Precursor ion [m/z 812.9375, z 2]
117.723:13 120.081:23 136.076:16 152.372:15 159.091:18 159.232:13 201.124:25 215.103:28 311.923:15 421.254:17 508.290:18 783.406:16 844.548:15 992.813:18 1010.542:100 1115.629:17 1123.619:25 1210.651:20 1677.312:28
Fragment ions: 120.081 -> F immonium, 201.124 -> internal VT, 215.103 -> b2, 421.254 -> y3, 508.290 -> y4, 783.406 -> y6, 1010.542 -> y8, 1123.619 -> y9, 1210.651 -> y10
Assignment: VDVTSLNLFQSFVR
Certainty: very strong
Formula: C74H117N19O22 | Monoisotopic mass: 1623.8621 Da | Error: -1.0 ppm | Bonds covered: 7 of 13 | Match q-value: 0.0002 | Observed mass: 1623.860 Da | Order not shown by the fragments: V1-D2, V3-T4, N7-L8, F9-Q10, F12-R14

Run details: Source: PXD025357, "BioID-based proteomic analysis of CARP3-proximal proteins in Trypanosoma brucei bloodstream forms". Sample organism: Trypanosoma brucei. Sample conditions: material: cells; time: bloodstream form. The enzyme used for digestion was trypsin. For these measurements the instrument was Q Exactive. These are deconvoluted peaks, so an ion of higher charge, the precursor included, can appear at its 1+ m/z.